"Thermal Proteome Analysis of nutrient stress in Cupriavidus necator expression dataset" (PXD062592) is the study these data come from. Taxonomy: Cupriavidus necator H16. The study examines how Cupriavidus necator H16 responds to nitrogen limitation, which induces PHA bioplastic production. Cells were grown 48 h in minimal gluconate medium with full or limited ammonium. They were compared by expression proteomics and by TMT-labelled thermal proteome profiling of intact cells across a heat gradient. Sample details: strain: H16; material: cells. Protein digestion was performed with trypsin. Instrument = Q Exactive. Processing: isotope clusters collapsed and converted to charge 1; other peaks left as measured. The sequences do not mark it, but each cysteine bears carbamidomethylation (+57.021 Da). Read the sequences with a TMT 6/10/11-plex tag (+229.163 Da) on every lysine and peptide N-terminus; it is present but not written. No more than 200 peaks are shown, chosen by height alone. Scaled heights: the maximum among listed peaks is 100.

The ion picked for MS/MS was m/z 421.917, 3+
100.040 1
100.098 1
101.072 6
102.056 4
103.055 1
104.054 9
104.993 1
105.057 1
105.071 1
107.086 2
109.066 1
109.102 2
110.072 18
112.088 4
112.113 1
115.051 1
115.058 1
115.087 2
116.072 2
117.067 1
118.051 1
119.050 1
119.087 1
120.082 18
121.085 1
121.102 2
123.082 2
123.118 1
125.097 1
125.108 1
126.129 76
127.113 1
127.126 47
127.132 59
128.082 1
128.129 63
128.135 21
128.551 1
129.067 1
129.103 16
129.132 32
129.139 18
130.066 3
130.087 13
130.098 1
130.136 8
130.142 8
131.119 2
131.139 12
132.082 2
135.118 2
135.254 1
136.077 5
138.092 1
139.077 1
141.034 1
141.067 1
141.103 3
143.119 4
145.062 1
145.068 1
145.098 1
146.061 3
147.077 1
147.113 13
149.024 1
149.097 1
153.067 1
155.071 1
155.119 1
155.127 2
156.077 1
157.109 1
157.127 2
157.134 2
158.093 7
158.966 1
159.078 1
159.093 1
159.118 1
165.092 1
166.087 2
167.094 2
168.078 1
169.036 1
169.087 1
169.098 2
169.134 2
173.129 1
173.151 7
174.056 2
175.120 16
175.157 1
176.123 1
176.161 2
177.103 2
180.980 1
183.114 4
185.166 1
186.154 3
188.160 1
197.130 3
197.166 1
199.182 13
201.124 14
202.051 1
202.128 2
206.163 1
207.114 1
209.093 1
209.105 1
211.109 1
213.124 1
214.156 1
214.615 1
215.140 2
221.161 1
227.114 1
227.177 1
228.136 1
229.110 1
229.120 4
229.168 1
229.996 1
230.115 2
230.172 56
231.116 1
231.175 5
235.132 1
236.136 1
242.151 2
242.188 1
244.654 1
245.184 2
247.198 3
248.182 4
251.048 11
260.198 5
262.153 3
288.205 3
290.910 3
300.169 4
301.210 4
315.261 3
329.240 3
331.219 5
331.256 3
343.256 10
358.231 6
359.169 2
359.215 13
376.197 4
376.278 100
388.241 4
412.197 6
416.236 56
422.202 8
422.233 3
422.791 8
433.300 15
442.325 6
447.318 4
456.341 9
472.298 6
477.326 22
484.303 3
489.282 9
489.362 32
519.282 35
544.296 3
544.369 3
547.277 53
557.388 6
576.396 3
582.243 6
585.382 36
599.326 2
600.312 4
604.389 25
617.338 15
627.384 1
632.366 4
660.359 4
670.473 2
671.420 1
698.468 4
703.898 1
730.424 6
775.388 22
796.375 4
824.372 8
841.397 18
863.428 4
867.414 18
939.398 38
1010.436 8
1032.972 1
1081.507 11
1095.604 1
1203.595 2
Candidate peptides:
1) EGMIDLK [very strong]
PTMs: only the fixed ones
Molecular formula: C50[13C]8H100N10[15N]2O16S
Intensity explained: 54%
Backbone bonds with an ion: 6 of 6
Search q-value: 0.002
Measured neutral mass: 1262.729 Da
Annotated peaks:
ion	m/z
imm(E)	102.056
imm(M)	104.054
imm(M) iso1	105.057
reporter	126.129
reporter	127.126
reporter	127.132
reporter	128.129
reporter	128.135
reporter	129.132
reporter	129.139
reporter	130.136
reporter	130.142
reporter	131.139
intact tag	230.172
intact tag iso1	231.175
y2++	245.184
a1+	331.219
b1+	359.215
y1+	376.278
a2+	388.241
b2+	416.236
y2+	489.362
a3+	519.282
b3+	547.277
y3+	604.389
a4+	632.366
b4+	660.359
b5+	775.388